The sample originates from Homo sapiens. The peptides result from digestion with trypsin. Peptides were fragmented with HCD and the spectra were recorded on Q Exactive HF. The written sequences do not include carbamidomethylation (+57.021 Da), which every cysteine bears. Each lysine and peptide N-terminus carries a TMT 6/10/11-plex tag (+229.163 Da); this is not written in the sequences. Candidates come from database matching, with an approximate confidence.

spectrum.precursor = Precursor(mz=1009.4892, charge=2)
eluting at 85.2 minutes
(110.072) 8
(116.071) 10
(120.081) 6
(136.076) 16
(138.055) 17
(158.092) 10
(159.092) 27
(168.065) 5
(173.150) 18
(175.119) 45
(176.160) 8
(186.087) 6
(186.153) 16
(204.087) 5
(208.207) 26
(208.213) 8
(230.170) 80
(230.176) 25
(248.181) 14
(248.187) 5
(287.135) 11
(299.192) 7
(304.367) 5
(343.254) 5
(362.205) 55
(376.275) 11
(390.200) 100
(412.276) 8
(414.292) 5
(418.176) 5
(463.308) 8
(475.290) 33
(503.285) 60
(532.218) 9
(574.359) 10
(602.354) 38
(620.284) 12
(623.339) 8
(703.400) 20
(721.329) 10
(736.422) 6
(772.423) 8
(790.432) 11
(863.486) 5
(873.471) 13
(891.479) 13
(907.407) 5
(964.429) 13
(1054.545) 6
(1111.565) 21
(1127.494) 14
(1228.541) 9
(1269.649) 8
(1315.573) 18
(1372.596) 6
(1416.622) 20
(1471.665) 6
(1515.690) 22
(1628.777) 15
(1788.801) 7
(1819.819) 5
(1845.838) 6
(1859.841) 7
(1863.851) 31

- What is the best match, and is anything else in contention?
  1. CIVTSTYGWTANMER (99%)

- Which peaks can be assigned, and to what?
  136.08: Imm-Y
158.09: y(1)-NH3
159.09: Imm-W
175.12: y(1)
186.09: AN internal
230.17: cleaved tag
287.14: y(2)-NH3
362.21: a(1)
390.20: b(1)
418.18: y(3)-NH3
475.29: a(2)
503.29: b(2)
532.22: y(4)-NH3
574.36: a(3)
602.35: b(3)
620.28: y(5)
703.40: b(4)
721.33: y(6)
772.42: b(5)-H2O
790.43: b(5)
863.49: a(6)
873.47: b(6)-H2O
891.48: b(6)
907.41: y(7)
964.43: y(8)
1054.55: b(7)
1111.57: b(8)
1127.49: y(9)
1228.54: y(10)
1315.57: y(11)
1416.62: y(12)
1515.69: y(13)
1628.78: y(14)

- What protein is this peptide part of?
  Heat shock protein HSP 90-alpha (HSP90AA1, P07900), residues 598 to 612; the same sequence is also encoded elsewhere (other genes: 1).